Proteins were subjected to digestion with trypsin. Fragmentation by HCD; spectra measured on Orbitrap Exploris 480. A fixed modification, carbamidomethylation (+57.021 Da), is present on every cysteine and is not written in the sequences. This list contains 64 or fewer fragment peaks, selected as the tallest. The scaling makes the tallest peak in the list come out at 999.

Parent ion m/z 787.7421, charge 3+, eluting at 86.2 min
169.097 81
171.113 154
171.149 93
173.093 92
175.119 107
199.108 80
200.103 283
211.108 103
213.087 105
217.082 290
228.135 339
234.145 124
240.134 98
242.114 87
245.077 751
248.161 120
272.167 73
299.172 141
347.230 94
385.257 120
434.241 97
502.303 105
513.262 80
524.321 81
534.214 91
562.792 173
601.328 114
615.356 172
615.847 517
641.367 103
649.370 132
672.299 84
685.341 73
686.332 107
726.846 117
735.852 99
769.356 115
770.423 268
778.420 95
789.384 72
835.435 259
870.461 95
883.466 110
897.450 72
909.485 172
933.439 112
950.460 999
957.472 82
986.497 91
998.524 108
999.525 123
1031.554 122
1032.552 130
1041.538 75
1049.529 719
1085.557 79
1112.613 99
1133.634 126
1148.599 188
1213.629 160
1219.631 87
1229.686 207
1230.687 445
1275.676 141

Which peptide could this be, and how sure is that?
- VQKPAPDFSATAVVN(+0.98)GEFNQLK (confidence 99%)

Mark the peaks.
| m/z | ion |
|---|---|
| 211.108 | b2-NH3 |
| 228.135 | b2 |
| 502.303 | y4 |
| 524.321 | b5 |
| 562.792 | b11-H2O²⁺ |
| 649.370 | y5 |
| 778.420 | y6 |
| 835.435 | y7 |
| 883.466 | b8 |
| 933.439 | y8-NH3 |
| 950.460 | y8 |
| 1041.538 | b10 |
| 1049.529 | y9 |
| 1148.599 | y10 |
| 1213.629 | b12 |
| 1219.631 | y11 |

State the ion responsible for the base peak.
m/z 950.460 is y8: the last 8 residues (NGEFNQLK), charge 1+.

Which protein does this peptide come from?
thioredoxin-dependent peroxiredoxin (Q1HPQ1), residues 36 to 57.